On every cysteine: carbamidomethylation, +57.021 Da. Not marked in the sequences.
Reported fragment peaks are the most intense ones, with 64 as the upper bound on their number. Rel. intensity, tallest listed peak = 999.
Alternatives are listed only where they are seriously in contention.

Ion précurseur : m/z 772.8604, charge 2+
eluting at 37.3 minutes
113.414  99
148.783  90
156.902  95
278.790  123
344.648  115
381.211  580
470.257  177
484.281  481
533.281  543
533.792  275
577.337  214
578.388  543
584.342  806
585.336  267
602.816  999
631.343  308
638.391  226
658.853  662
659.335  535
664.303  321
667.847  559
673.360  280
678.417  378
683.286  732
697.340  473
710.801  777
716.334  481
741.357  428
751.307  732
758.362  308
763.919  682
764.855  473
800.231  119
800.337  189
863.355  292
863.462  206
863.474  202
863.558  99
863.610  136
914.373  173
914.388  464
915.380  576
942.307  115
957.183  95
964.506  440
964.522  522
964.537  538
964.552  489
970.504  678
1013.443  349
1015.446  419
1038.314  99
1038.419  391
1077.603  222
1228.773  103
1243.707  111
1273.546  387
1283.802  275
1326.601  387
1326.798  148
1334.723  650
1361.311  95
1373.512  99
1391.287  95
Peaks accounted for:
800.337 y(6)
914.373 y(7) +N
1013.443 y(8) +V
1326.601 y(11) +VDV
631.343 b(6)
1273.546 b(11)
Best hit: AFVDVVNGEY[Phospho]VPR, probability 0.90
Elemental formula: C67H102N17O23P; Mass error: -0.6 ppm; Matched intensity: 8%; Precursor neutral mass: 1543.706 Da; Order not fixed by the main ion series: A1-F2, V3-V5, G8-V11, P12-R13

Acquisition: Material from Homo sapiens was analysed. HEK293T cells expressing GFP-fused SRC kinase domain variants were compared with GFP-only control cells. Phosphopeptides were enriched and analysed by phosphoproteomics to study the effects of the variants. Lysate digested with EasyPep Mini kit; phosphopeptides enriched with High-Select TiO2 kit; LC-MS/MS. Experimental condition: strain: HEK293T; material: cell lysate; extract: TiO2 phosphopeptide enrichment. Digestion protease: trypsin.